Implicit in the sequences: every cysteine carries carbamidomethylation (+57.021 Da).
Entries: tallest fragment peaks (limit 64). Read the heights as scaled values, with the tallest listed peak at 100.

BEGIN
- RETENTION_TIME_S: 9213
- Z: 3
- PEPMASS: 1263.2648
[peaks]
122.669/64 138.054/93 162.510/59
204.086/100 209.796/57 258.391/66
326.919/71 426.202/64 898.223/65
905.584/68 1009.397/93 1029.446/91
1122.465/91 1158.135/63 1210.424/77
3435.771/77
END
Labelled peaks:
| m/z | ion |
|---|---|
| 1009.397 | y8 |
| 1122.465 | y9 |
| 1029.446 | b8 |
Assignment: WIHCFEGVTAIIFCVALSAYDLVLAEDEEM[Oxidation]NR - 60%
Measured neutral mass: 3786.773 Da

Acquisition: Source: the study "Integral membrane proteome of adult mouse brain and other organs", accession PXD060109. The sample was sourced from Mus musculus. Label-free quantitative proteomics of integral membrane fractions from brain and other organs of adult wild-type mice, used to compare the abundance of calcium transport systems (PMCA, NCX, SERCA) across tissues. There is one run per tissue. Recorded for this sample: genotype: wild type; material: spleen; extract: integral membrane fraction (carbonate-extracted); time: adult. Proteins were cut into peptides with trypsin.